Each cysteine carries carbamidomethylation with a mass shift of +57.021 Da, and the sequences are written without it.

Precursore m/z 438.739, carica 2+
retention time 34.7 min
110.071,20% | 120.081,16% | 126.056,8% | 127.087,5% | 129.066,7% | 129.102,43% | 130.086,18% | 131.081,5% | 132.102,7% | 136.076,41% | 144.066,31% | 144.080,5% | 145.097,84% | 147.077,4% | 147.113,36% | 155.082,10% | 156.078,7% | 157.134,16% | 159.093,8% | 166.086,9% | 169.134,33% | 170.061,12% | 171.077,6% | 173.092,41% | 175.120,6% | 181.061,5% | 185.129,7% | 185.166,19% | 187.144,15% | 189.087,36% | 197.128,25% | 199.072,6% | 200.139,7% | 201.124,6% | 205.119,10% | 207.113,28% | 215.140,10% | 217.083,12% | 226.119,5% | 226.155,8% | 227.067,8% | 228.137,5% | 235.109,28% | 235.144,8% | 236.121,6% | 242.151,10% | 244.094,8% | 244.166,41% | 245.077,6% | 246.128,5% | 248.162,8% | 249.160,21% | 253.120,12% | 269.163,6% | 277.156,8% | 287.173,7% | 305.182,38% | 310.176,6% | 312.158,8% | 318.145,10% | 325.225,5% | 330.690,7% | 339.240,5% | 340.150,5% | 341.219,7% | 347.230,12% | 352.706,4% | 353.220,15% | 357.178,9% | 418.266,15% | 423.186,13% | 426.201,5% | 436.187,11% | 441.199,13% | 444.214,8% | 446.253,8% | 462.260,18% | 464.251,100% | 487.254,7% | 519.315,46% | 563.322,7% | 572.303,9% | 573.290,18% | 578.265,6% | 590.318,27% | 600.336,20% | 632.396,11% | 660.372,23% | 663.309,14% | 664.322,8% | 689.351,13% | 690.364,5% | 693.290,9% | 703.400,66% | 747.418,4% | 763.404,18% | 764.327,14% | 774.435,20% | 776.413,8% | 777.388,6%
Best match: EDITIGTK
How sure: confident, 99%
Molecular formula: C37H65N9O15; Calculated monoisotopic mass: 875.4600 Da; Explained intensity: 18%; Taxon: Danio rerio; Termini: one end was not made by the enzyme
Annotation: 147.113 y1 +K | 248.162 y2 +T | 305.182 y3 +G | 418.266 y4 +I | 519.315 y5 +T | 632.396 y6 +I | 747.418 y7 +D | 245.077 b2 +ED | 129.102 y1-H2O | 130.086 y1-NH3 | 287.173 y3-H2O | 201.124 y4-NH3 2+ | 227.067 b2-H2O | 340.150 b3-H2O | 441.199 b4-H2O | 217.083 a2

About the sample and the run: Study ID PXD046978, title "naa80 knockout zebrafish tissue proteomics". The analysed material came from Danio rerio. Sample details: material: gut; genotype: wild type. Peptides were generated by digestion with trypsin. Note that the data were acquired on Orbitrap Exploris 480 with HCD fragmentation.